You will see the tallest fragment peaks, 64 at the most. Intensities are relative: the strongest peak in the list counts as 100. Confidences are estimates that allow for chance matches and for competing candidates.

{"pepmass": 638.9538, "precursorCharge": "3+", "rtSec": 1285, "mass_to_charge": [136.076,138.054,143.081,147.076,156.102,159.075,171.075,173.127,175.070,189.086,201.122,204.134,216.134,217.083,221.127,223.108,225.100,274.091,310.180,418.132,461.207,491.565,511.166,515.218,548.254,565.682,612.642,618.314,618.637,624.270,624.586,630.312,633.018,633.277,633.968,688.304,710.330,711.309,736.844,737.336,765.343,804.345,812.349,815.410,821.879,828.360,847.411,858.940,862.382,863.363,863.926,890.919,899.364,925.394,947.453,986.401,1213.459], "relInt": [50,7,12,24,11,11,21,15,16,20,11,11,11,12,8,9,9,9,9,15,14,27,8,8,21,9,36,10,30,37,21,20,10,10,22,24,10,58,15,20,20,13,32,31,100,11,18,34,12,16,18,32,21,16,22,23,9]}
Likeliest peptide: SSYSKQFTSSTSYNRGD (90%)
PTMs: none; Formula: C80H119N23O32; Calculated monoisotopic mass: 1913.8391 Da; Error: +0.2 ppm
Fragment ions: 136.076 = Y immonium; 147.076 = a2; 175.070 = b2; 461.207 = y4; 624.270 = y5; 633.277 = precursor-NH3^3+; 711.309 = y6; 736.844 = y13-H2O^2+; 737.336 = y13-NH3^2+; 812.349 = y7; 862.382 = y15-NH3^2+; 986.401 = y9

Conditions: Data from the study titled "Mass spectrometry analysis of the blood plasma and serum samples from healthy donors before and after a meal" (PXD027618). Sample organism: Homo sapiens. The analysis was done without digesting the sample with a protease. These spectra were measured on Q Exactive HF.